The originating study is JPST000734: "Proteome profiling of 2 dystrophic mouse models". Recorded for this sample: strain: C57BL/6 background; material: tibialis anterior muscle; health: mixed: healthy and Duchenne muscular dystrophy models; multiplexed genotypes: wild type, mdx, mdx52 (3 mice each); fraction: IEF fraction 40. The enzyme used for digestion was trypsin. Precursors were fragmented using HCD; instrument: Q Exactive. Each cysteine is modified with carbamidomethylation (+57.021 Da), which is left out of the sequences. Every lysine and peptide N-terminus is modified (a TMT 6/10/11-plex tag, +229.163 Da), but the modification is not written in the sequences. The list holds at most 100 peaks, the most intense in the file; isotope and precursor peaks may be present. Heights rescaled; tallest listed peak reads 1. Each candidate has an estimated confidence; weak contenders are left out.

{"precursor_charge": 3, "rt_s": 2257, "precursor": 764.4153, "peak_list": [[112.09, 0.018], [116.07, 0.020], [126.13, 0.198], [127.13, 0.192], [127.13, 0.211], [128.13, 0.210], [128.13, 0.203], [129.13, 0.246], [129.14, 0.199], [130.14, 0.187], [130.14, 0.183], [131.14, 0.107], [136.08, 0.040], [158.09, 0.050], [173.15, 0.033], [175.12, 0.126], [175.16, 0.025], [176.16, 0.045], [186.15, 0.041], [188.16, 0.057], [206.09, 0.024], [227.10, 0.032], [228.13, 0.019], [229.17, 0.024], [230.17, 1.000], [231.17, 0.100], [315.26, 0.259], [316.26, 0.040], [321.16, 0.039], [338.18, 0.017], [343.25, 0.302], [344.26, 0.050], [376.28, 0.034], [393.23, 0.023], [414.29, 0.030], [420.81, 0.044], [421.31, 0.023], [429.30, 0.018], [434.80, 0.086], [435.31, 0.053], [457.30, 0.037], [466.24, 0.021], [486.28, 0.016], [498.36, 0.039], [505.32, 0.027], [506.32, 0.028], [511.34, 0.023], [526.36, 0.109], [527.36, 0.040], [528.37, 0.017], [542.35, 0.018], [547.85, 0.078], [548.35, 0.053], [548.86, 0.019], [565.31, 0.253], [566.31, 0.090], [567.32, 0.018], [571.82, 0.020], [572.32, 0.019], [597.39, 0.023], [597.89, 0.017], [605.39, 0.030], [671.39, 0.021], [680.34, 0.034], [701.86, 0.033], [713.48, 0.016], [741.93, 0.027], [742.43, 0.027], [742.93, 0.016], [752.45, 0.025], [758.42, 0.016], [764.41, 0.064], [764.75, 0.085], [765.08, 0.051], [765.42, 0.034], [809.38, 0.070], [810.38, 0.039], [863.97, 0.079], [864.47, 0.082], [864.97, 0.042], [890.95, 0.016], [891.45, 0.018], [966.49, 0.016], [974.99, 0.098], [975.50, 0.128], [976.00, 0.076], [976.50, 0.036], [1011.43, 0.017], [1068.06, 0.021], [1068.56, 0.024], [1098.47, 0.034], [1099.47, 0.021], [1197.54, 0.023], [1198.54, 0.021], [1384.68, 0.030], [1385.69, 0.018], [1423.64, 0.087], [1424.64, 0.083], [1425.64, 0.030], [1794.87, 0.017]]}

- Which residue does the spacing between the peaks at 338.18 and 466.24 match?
  Gap of 128.06 observed, consistent with residue mass 128.06 for glutamine (Q).

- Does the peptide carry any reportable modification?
  Nope.

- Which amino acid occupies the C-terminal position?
  R, arginine.

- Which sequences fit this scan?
  LPAKPEVSSDEDVQYR - 0.99

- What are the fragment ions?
  175.12 (y1); 338.18 (y2); 466.24 (y3); 565.31 (y4); 680.34 (y5); 809.38 (y6); 1011.43 (y8); 1098.47 (y9); 1197.54 (y10); 1423.64 (y12); 890.95 (y13^2); 974.99 (y15^2); 343.25 (b1); 511.34 (b3); 434.80 (b4^2); 547.85 (b6^2); 597.39 (b7^2); 741.93 (b10^2); 863.97 (b12^2); 158.09 (y1-NH3); 321.16 (y2-NH3); 966.49 (y15-NH3^2); 315.26 (a1); 764.41 (parent^3); 227.10 (int. PE); 228.13 (int. VQ); 429.30 (int. AK); 526.36 (int. PAK); 752.45 (int. PAKPE); 112.09 (imm(R-NH3)); 136.08 (imm(Y)); 230.17 (tag ion); 126.13 (reporter ion); 127.13 (reporter ion); 127.13 (reporter ion); 128.13 (reporter ion); 128.13 (reporter ion); 129.13 (reporter ion); 129.14 (reporter ion); 130.14 (reporter ion); 130.14 (reporter ion); 131.14 (reporter ion); 231.17 (tag ion isotope); 316.26 (a1 isotope); 344.26 (b1 isotope); 435.31 (b4^2 isotope); 527.36 (int. PAK isotope); 548.35 (b6^2 isotope); 548.86 (b6^2 2nd isotope); 566.31 (y4 isotope); 567.32 (y4 2nd isotope); 597.89 (b7^2 isotope); 742.43 (b10^2 isotope); 742.93 (b10^2 2nd isotope); 764.75 (parent^3 isotope); 765.08 (parent^3 2nd isotope); 765.42 (parent^3 3rd isotope); 810.38 (y6 isotope); 864.47 (b12^2 isotope); 864.97 (b12^2 2nd isotope); 891.45 (y13^2 isotope); 975.50 (y15^2 isotope); 976.00 (y15^2 2nd isotope); 976.50 (y15^2 3rd isotope); 1099.47 (y9 isotope); 1198.54 (y10 isotope); 1424.64 (y12 isotope); 1425.64 (y12 2nd isotope)

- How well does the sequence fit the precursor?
  The calculated m/z equals 764.4143; accordingly, the error equals +1.3 ppm.

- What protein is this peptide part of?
  Trifunctional enzyme subunit alpha, mitochondrial (Hadha, Q8BMS1), residues 661 to 676.

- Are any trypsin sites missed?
  None were missed.

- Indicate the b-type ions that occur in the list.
  b1, b3, b4, b6, b7, b10 and b12.